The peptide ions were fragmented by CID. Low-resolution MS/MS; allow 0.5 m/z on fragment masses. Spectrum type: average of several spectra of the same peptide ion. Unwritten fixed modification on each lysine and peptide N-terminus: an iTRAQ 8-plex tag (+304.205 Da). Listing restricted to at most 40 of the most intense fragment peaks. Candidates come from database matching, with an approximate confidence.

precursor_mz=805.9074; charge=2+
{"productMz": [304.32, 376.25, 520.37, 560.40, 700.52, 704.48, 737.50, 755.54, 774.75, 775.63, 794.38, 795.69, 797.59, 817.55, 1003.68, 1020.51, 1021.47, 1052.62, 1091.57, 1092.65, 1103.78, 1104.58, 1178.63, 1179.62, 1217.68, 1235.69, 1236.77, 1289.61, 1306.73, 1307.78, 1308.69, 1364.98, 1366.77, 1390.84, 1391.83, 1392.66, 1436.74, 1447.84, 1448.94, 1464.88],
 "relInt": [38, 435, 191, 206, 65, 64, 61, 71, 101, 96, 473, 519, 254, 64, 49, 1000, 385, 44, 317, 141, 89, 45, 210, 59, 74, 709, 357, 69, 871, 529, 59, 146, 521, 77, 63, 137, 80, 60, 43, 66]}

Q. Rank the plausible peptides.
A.
* AGSAPEGTQFDAR [99%]

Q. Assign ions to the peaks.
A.
376.25 b1
520.37 b3
737.50 y6
794.38 y7
817.55 b6
1020.51 y9
1021.47 y9 M+1
1091.57 y10
1092.65 y10 M+1
1103.78 b9
1104.58 b9 M+1
1178.63 y11
1179.62 y11 M+1
1217.68 y12-H2O
1235.69 y12
1236.77 y12 M+1
1436.74 b12